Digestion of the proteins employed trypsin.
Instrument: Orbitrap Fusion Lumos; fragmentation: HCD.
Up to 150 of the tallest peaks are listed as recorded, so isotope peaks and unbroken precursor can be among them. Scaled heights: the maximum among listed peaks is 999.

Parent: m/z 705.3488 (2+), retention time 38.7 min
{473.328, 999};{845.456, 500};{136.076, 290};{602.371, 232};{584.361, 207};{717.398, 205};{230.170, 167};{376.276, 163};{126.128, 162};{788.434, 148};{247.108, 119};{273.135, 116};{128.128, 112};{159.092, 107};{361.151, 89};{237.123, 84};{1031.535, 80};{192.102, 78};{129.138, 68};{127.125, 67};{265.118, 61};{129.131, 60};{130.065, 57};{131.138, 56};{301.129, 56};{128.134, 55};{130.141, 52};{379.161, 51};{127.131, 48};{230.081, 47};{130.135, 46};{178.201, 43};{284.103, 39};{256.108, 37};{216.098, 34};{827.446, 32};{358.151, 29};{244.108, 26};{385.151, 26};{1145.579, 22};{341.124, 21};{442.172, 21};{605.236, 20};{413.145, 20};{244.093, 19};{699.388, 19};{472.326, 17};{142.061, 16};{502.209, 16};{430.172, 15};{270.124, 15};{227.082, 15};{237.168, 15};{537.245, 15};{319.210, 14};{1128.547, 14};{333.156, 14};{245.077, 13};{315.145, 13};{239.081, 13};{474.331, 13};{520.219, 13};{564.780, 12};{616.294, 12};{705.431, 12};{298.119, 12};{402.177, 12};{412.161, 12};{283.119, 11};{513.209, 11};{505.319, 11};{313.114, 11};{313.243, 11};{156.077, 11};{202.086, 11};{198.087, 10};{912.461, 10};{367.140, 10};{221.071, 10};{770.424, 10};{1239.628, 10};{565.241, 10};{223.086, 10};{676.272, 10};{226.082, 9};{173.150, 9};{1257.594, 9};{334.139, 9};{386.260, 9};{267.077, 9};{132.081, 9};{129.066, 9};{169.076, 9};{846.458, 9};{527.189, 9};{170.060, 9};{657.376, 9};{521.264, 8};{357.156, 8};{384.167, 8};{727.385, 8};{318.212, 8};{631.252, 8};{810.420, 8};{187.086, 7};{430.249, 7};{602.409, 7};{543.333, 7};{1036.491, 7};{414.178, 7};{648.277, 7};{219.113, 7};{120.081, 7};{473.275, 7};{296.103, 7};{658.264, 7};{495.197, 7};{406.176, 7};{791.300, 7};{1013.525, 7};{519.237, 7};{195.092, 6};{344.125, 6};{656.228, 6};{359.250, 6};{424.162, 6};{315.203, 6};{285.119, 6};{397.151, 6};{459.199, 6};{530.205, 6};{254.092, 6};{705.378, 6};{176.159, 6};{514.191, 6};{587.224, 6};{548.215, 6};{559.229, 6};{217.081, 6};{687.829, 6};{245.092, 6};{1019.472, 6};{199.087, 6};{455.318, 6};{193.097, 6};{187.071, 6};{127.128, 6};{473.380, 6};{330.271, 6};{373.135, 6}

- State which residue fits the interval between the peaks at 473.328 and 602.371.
  Peak-to-peak difference 129.043; matches glutamate (E), residue mass 129.043.

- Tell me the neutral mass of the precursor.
  Applying (m/z − 1.00728) × 2 yields 1408.683 Da.

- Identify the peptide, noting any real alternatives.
    YTNWGADEPK[TMT6plex] | high, 99%

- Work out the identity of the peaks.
  126.128 [tag reporter], 127.125 [tag reporter], 127.128 [tag reporter], 127.131 [tag reporter], 128.128 [tag reporter], 128.134 [tag reporter], 129.066 [int. GA], 129.131 [tag reporter], 129.138 [tag reporter], 130.135 [tag reporter], 130.141 [tag reporter], 131.138 [tag reporter], 136.076 [imm Y], 159.092 [imm W], 187.071 [int. AD], 198.087 [int. TN-H2O], 216.098 [int. TN], 217.081 [int. DE-CO], 230.170 [intact tag], 237.123 [a2], 244.093 [int. GAD], 244.108 [int. WG], 245.077 [int. DE], 247.108 [b2-H2O], 265.118 [b2], 273.135 [int. NW-CO], 301.129 [int. NW], 315.145 [int. WGA], 358.151 [int. NWG], 359.250 [y1-NH3], 361.151 [b3-H2O], 373.135 [int. GADE], 376.276 [y1], 379.161 [b3], 384.167 [int. TNW-H2O], 402.177 [int. TNW], 430.172 [int. WGAD], 455.318 [y2-H2O], 459.199 [int. TNWG], 473.328 [y2], 474.331 [y2 13C], 537.245 [a4], 548.215 [b4-NH3], 564.780 [y8-NH3^2+], 565.241 [b4], 584.361 [y3-H2O], 602.371 [y3], 605.236 [b5-NH3], 676.272 [b6-NH3], 699.388 [y4-H2O], 717.398 [y4], 770.424 [y5-H2O], 788.434 [y5], 791.300 [b7-NH3], 827.446 [y6-H2O], 845.456 [y6], 846.458 [y6 13C], 1013.525 [y7-H2O], 1031.535 [y7], 1128.547 [y8-NH3], 1145.579 [y8]

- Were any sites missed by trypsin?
  No missed cleavages.

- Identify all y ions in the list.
  y1, y2, y3, y4, y5, y6, y7 and y8.

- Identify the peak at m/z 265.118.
  m/z 265.118 is labelled b2, which refers to the first 2 residues (YT), charge 1+.